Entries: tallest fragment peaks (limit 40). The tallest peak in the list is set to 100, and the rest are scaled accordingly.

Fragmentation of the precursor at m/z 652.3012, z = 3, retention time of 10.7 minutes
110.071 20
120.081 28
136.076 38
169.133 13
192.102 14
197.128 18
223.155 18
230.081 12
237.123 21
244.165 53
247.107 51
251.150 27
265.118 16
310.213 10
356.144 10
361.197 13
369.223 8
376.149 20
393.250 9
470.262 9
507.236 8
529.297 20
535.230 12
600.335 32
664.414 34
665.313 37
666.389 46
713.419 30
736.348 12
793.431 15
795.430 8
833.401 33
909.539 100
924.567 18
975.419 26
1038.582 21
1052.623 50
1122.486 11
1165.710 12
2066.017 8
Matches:
* YSFHPVEDFPAPEEYK - 90%
Elemental formula: C93H123N19O28; Calculated mass: 1953.8785 Da; Backbone bonds with an ion: 5 of 15; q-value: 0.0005; Precursor neutral mass: 1953.882 Da
Annotation: 665.313: y5; 736.348: y6 +A; 833.401: y7 +P; 535.230: b4; 975.419: b8; 1122.486: b9 +F; 507.236: a4; 356.144: int PEE; 110.071: imm(H); 120.081: imm(F); 136.076: imm(Y)

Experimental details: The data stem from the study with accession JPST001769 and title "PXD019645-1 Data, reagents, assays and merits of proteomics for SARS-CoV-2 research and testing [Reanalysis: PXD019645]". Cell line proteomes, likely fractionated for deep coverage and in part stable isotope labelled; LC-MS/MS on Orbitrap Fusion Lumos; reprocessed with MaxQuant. Protein cleavage by trypsin. The spectra were recorded on Orbitrap Fusion Lumos.